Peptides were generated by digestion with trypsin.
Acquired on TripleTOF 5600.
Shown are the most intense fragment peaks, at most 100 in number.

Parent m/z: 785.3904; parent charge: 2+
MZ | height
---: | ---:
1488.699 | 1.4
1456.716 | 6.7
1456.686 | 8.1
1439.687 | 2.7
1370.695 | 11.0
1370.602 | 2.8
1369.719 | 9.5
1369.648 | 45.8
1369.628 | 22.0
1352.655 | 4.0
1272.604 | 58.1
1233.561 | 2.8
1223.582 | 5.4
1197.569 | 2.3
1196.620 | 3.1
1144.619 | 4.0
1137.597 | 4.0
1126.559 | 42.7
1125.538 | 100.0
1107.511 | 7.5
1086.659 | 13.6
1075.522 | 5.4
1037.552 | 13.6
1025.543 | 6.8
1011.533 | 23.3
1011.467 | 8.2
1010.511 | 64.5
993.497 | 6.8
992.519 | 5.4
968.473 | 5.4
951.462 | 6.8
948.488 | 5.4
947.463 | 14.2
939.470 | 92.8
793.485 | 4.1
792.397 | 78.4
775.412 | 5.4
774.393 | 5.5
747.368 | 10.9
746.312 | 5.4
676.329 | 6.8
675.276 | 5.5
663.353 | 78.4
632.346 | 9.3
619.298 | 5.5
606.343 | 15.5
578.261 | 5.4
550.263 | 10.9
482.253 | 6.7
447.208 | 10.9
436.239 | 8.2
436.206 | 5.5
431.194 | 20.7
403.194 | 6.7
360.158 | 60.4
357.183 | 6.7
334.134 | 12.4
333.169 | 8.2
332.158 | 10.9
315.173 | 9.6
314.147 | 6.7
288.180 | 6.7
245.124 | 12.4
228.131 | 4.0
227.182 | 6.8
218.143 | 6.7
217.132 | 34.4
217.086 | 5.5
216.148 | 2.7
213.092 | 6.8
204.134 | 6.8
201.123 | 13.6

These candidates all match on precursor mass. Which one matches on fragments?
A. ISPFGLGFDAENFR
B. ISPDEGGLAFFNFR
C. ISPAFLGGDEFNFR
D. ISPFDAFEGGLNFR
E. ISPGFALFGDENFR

Candidate D. Looking at matched b and y ions, we get 5 for A, 4 for B, 4 for C, 10 for D and 4 for E.

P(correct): 0.99
Fragment annotation:
201.123: b2
332.158: int SPF
360.158: int PFD
431.194: int PFDA
578.261: int PFDAF
606.343: y5
663.353: y6
676.329: y12-H2O²⁺
774.393: y7-H2O
792.397: y7
939.470: y8
993.497: y9-NH3
1010.511: y9
1107.511: y10-H2O
1125.538: y10
1272.604: y11
1369.648: y12
1439.687: y13-NH3
1456.686: y13